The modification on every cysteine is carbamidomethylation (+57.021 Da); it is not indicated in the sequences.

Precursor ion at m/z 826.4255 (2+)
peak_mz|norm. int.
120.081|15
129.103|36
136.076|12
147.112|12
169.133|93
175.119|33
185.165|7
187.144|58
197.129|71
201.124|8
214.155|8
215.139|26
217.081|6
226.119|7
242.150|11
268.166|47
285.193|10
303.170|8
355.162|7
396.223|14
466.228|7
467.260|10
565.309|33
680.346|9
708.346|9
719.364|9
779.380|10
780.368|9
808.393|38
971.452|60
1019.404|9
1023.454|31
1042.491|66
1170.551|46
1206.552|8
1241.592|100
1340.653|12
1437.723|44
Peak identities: 136.08 (imm(Y)), 175.12 (y1), 187.14 (a2), 197.13 (b2-H2O), 215.14 (b2), 268.17 (internal PVA), 396.22 (internal PVAQ), 467.26 (internal PVAQA), 565.31 (y4), 680.35 (y5), 719.36 (y12 2+), 808.39 (y6), 971.45 (y7), 1042.49 (y8), 1170.55 (y9), 1241.59 (y10), 1340.65 (y11), 1437.72 (y12)
Plausible peptides:
* TLPVAQAYQDNLYR: very high, 99%
Mods: none; Theoretical neutral mass: 1650.8366 Da; Mass error: -0.1 ppm; Share of listed intensity explained: 69%; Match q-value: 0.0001; Observed mass: 1650.836 Da

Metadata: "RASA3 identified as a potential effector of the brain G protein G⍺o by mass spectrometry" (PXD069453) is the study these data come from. Biological source: Mus musculus. Sample conditions: material: whole brain lysate immunoprecipitate; treatment: anti-Gαo IP, GTPγS; dose: 100 µM nucleotide; extract: gel plug in-gel tryptic digest. The proteins underwent trypsin digestion. For these measurements the instrument was Q Exactive Plus.